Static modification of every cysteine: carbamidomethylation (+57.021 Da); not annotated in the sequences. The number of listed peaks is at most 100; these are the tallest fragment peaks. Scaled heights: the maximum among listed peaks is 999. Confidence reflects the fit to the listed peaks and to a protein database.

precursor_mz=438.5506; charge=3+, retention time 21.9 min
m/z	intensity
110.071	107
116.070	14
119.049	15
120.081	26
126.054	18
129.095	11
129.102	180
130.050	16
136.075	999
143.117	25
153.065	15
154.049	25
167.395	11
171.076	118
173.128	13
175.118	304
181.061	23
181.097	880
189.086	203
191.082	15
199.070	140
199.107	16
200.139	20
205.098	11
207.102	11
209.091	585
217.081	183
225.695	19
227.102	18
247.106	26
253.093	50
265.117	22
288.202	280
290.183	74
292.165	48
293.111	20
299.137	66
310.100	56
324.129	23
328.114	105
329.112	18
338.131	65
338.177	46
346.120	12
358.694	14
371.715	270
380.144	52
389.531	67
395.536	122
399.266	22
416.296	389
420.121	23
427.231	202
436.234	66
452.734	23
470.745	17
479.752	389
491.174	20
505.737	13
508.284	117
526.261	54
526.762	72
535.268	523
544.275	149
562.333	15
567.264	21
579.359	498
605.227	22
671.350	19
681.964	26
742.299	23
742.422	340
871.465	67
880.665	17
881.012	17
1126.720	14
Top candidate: EPESEYYKLR (very high, 99%)
Mass error: +0.0 ppm | Explained intensity: 71% | Protein's organism: Homo sapiens | Precursor neutral mass: 1312.630 Da | Order taken from the database: none
Peak annotations: 136.08 [imm. Y], 175.12 [y1], 189.09 [internal ES-28], 199.07 [internal ES-18], 199.11 [a2], 200.14 [y3-17^2+], 209.09 [b2-18], 217.08 [internal ES], 227.10 [b2], 265.12 [internal EY-28], 288.20 [y2], 290.18 [y4^2+], 292.17 [internal YK], 293.11 [internal EY], 338.13 [b3-18], 371.72 [y5^2+], 380.14 [internal SEY], 395.54 [y9^3+], 399.27 [y3-17], 416.30 [y3], 427.23 [y6-18^2+], 436.23 [y6^2+], 470.75 [y7-18^2+], 479.75 [y7^2+], 535.27 [y8-18^2+], 544.28 [y8^2+], 562.33 [y4-17], 579.36 [y4], 742.42 [y5], 871.47 [y6]

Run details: The sample comes from Homo sapiens. Experimental condition: material: urine; clinical group: healthy; extract: protein fraction (ultrafiltration retentate, digested); fraction: fraction 6; method: LC-MS/MS, Q Exactive. MS2 fragmentation method: HCD.